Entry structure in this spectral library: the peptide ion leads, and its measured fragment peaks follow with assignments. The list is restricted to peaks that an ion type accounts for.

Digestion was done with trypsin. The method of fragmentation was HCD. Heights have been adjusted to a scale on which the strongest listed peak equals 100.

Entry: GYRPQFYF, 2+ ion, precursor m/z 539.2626
112.087	3 [immonium R-NH3]
120.081	69 [immonium F]
136.076	100 [immonium Y]
166.087	32 [y1]
193.097	4 [a2]
226.119	9 [internal PQ]
329.150	7 [y2]
373.187	3 [internal PQF]
375.190	3 [b6 2+]
377.193	14 [b3]
574.311	8 [a5]
602.305	27 [b5]
721.378	58 [a6]
732.347	3 [b6-NH3]
749.373	35 [b6]
857.432	3 [y6]
884.441	33 [a7]
912.435	12 [b7]
Assignment confidence: 98%

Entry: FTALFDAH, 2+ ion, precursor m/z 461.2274
110.071	19 [immonium H]
120.081	100 [immonium F]
145.097	6 [internal TA-CO]
155.082	1 [internal TA-H2O]
156.077	58 [y1]
157.134	8 [internal AL-CO]
173.092	5 [internal TA]
185.129	5 [internal AL]
209.103	5 [y2-H2O]
221.129	30 [a2]
227.114	27 [y2]
231.113	24 [b2-H2O]
233.165	2 [internal LF-CO]
249.123	7 [b2]
261.160	1 [internal LF]
263.103	3 [internal FD]
286.177	2 [internal TAL]
302.150	9 [b3-H2O]
324.131	2 [y3-H2O]
334.140	3 [internal FDA]
342.141	13 [y3]
376.187	5 [internal LFD]
447.224	4 [internal ALFD]
471.199	3 [y4-H2O]
489.210	17 [y4]
584.284	1 [y5-H2O]
602.294	10 [y5]
655.320	2 [y6-H2O]
673.331	12 [y6]
774.379	5 [y7]
Assignment confidence: 99%

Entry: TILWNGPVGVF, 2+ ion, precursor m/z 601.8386
120.081	100 [immonium F]
129.102	34 [internal VG-CO]
157.097	10 [internal VG]
159.092	13 [immonium W]
166.086	97 [y1]
187.144	58 [a2]
215.139	35 [b2]
254.150	9 [internal GPV]
265.155	7 [y2]
300.171	7 [internal LW]
301.130	4 [internal WN]
311.172	4 [internal GPVG]
328.223	14 [b3]
368.193	4 [internal NGPV]
414.213	5 [internal LWN]
471.235	4 [internal LWNG]
514.303	5 [b4]
667.357	10 [b6-H2O]
668.341	8 [b6-NH3]
685.367	17 [b6]
920.499	4 [b9-H2O]
921.483	5 [b9-NH3]
Assignment confidence: 90%

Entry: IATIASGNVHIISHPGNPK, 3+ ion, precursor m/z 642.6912
110.071	100 [immonium H]
129.102	28 [y1-H2O]
147.113	30 [y1]
157.134	66 [a2]
185.129	71 [b2]
187.144	69 [internal TI-CO]
197.129	23 [internal TI-H2O]
215.139	23 [internal TI]
244.166	32 [y2]
268.166	50 [b3-H2O]
286.176	39 [b3]
512.284	81 [y5]
728.888	45 [y14 2+]
736.376	27 [y7]
764.406	98 [y15 2+]
820.948	26 [y16 2+]
849.460	52 [y8]
871.473	36 [y17 2+]
962.544	38 [y9]
1099.603	41 [y10]
Assignment confidence: 99%